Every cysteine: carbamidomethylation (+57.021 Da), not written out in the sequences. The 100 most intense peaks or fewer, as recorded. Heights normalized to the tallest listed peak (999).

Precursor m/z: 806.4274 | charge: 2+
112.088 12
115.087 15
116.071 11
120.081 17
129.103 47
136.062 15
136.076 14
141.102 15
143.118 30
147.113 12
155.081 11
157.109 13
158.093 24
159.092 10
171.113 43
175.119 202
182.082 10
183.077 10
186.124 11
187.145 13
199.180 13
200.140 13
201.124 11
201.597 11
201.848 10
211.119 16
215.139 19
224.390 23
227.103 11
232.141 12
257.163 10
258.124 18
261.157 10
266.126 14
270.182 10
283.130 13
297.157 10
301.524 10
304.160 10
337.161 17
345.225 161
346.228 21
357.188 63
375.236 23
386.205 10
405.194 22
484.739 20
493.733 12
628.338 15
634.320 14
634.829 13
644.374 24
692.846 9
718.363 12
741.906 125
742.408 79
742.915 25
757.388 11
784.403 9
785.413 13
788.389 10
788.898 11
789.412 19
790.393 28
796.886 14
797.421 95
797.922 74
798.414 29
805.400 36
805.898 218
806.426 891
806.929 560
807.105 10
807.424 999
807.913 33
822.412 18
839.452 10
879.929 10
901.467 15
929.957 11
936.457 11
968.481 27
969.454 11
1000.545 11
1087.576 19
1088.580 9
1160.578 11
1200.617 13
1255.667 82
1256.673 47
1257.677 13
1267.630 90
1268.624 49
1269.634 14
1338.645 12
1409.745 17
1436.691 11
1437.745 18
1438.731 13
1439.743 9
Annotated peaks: {"112.088": "immonium R-17", "143.118": "internal-AV-28", "157.109": "y1-18", "158.093": "y1-17", "171.113": "internal-AV", "175.119": "y1", "183.077": "b2-18", "257.163": "y2-17", "345.225": "y3", "346.228": "y3 iso1", "357.188": "b3", "386.205": "internal-ASVQ", "484.739": "b9^2", "628.338": "y12^2", "634.320": "b12^2", "644.374": "y6", "741.906": "y14^2", "742.408": "y14^2 iso1", "742.915": "y14^2 iso2", "797.421": "prec-18^2", "797.922": "prec-18^2 iso1", "806.426": "prec^2", "806.929": "prec^2 iso1", "807.424": "prec^2 iso2", "822.412": "b8-17", "901.467": "y8", "968.481": "b9", "1000.545": "y9", "1087.576": "y10", "1088.580": "y10 iso1", "1255.667": "y12", "1256.673": "y12 iso1", "1257.677": "y12 iso2", "1267.630": "b12", "1268.624": "b12 iso1", "1269.634": "b12 iso2", "1409.745": "a14", "1437.745": "b14"}
Hits: {"EARPASVQELADAVR": "very strong, 99%"}
Elemental formula: C67H114N22O24 | Matched intensity: 78% | Bonds covered: 8 of 14 | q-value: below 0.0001 | Precursor neutral mass: 1610.840 Da

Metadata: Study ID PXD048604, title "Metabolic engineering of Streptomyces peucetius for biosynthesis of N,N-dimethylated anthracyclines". Species sampled: Streptomyces peucetius subsp. caesius. Proteolysis was carried out with trypsin. Acquired on Q Exactive HF with HCD.